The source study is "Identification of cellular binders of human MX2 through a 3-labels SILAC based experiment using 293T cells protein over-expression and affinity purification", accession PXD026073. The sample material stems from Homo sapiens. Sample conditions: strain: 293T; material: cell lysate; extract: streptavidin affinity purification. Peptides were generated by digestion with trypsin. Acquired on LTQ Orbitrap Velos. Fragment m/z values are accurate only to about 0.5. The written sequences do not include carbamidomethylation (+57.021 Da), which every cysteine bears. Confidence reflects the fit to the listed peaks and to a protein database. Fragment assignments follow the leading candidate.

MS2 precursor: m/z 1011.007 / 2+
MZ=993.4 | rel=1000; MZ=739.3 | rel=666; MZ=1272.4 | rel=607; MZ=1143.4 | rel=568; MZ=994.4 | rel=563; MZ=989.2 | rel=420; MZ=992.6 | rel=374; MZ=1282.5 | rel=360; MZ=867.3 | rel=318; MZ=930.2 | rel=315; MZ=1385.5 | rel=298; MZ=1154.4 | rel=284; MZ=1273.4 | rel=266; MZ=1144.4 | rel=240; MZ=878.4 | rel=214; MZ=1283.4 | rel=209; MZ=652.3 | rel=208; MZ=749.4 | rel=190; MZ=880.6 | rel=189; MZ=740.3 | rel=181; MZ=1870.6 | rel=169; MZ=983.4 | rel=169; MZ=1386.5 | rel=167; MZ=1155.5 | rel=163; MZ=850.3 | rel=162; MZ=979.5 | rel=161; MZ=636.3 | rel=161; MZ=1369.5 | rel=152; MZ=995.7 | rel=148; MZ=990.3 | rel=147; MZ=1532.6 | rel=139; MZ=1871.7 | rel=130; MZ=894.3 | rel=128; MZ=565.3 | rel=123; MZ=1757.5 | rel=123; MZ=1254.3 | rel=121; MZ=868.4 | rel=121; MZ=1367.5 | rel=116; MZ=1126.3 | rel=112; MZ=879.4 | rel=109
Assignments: 565.3 (y(5)), 652.3 (y(6)), 739.3 (y(7)), 867.3 (y(8)), 1143.4 (y(10)), 1272.4 (y(11)), 1385.5 (y(12)), 1532.6 (y(13)), 636.3 (b(5)), 749.4 (b(6)), 878.4 (b(7)), 1154.4 (b(9)), 1282.5 (b(10)), 1369.5 (b(11)), 1870.6 (b(16)), 1126.3 (y(10)-17), 1367.5 (y(12)-18), 850.3 (a(7) or y(8)-17), 740.3 (y(7)+i), 868.4 (y(8)+i), 879.4 (b(7)+i), 1144.4 (y(10)+i), 1155.5 (b(9)+i), 1273.4 (y(11)+i), 1283.4 (b(10)+i), 1386.5 (y(12)+i), 1871.7 (b(16)+i)
Ranked matches:
1. LFLDFLEEFQSSDGEIK(+4.03) 99%
PTMs: a SILAC label on K17
Molecular formula: C93H133[2H]4N19O31
Monoisotopic mass: 2019.9979 Da
Matched intensity: 63%
Protein match: DNA replication licensing factor MCM6 (MCM6, Q14566)
Residues: 29-45
Observed mass: 2019.999 Da
Order taken from the database: L1-D4, E8-F9, D13-I16